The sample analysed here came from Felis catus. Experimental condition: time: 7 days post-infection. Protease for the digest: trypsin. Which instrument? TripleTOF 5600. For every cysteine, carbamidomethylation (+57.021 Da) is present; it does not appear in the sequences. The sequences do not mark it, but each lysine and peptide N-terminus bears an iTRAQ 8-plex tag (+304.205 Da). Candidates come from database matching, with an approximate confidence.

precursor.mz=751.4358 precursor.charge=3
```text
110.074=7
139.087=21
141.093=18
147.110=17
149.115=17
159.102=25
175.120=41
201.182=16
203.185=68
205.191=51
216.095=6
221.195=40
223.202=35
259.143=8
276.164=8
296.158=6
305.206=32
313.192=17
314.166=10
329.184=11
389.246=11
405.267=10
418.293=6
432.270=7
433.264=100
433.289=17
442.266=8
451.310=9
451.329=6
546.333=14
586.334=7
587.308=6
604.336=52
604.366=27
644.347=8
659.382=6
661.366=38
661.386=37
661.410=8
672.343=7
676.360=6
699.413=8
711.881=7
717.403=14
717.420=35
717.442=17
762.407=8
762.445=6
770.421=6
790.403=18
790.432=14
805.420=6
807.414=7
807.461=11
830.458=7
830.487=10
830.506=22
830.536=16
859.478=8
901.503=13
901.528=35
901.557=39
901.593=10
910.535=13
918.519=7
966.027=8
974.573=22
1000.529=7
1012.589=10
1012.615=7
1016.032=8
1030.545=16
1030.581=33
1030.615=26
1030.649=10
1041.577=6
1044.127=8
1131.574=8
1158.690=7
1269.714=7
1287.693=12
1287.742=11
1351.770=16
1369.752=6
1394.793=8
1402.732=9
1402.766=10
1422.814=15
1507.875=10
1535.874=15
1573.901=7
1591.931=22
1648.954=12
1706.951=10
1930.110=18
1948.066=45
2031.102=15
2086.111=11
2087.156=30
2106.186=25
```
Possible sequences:
1. QLDEKEALISQLTR	99%
Calculated mass: 2251.2997 Da | Matched intensity: 35% | Cleavages seen: 12 of 13 | Protein's organism: Felis catus | Neutral mass: 2251.286 Da | Order not fixed by the main ion series: S10-Q11
Labelled peaks: 175.120 y1 | 259.143 y2-NH3 | 276.164 y2 | 389.246 y3 | 433.264 b1 | 442.266 y8-H2O++ | 586.334 y5-H2O | 587.308 y5-NH3 | 604.336 y5 | 644.347 b3-NH3 | 661.386 b3 | 699.413 y6-H2O | 717.420 y6 | 790.432 b4 | 830.506 y7 | 901.528 y13-H2O++ | 901.557 y8 | 910.535 y13++ | 1012.589 y9-H2O | 1030.581 y9 | 1351.770 b6 | 1422.814 b7 | 1535.874 b8 | 1573.901 y11-H2O | 1591.931 y11 | 1648.954 b9 | 1706.951 y12